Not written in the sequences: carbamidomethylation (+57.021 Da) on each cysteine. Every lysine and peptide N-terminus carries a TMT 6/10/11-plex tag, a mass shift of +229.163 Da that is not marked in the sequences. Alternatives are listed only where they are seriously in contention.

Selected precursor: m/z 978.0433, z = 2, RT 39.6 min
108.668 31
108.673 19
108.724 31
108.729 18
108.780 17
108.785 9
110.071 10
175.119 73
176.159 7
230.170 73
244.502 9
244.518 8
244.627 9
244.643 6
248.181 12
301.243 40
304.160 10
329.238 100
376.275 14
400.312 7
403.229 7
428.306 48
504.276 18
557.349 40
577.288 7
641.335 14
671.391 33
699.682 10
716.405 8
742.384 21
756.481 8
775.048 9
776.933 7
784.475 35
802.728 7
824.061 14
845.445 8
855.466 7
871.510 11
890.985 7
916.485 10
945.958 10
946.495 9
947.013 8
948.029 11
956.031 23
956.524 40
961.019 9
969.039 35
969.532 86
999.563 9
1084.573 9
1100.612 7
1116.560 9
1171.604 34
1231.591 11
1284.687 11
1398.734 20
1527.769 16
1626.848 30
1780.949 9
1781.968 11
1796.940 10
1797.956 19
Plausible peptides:
#1 VVENISQTITHTVER: almost certain, 99%
Modified residues: only the fixed ones | Elemental formula: C81[13C]4H144N23[15N]O28 | Bonds covered: 14 of 14 | Taxon: Oceanidesulfovibrio marinus | Neutral mass: 1954.072 Da | Residues whose order the peaks leave open: none
Ion assignments: Imm-H (110.071), y1 (175.119), cleaved tag (230.170), a1 (301.243), y2 (304.160), b1 (329.238), a2 (400.312), y3 (403.229), b2 (428.306), y4 (504.276), b3 (557.349), y5 (641.335), b4 (671.391), y6 (742.384), a5 (756.481), b12(2+) (776.933), b5 (784.475), y7 (855.466), b6 (871.510), b14(2+) (890.985), precursor-H2O(2+) (969.039), precursor-NH3(2+) (969.532), b7 (999.563), y9 (1084.573), b8 (1100.612), y10 (1171.604), y11 (1284.687), y12 (1398.734), y13 (1527.769), y14 (1626.848), b14 (1780.949), b14 isotope (1781.968)

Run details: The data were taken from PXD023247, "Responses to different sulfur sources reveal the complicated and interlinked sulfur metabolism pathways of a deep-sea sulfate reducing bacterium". Sample organism: Oceanidesulfovibrio marinus. The sample: run type: fraction series; strain: CS1; material: cells. Proteins were subjected to digestion with trypsin. Peptides were fragmented with HCD and the spectra were recorded on Q Exactive Plus.